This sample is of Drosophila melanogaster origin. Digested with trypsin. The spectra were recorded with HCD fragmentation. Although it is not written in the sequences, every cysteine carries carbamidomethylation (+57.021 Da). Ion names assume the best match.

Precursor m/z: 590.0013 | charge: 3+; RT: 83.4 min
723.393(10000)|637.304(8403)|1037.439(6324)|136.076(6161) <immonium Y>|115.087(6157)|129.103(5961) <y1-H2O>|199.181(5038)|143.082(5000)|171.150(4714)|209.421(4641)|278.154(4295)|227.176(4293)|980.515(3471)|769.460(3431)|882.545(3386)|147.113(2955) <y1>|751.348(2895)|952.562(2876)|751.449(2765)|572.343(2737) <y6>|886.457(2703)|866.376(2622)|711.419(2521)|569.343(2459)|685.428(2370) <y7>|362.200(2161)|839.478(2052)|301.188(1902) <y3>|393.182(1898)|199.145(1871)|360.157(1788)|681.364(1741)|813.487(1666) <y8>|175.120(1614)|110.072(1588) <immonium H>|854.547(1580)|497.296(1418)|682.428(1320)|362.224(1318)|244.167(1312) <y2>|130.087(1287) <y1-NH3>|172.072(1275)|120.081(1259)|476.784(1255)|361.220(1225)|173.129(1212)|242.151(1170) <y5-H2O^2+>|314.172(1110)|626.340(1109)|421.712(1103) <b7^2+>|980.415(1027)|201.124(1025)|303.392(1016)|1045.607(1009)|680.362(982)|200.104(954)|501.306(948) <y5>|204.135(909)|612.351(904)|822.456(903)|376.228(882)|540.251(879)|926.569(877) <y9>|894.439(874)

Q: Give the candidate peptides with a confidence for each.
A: KAYVHNELQIASIGPK (0.98)
Probable second peptide in the scan: AAGNDNPFDMK (2+), giving 143.08 is b2, 200.10 is b3, 278.15 is y2, 393.18 is y3, 540.25 is y4, 637.30 is y5, 751.35 is y6, 866.38 is y7, 980.42 is y8, 1037.44 is y9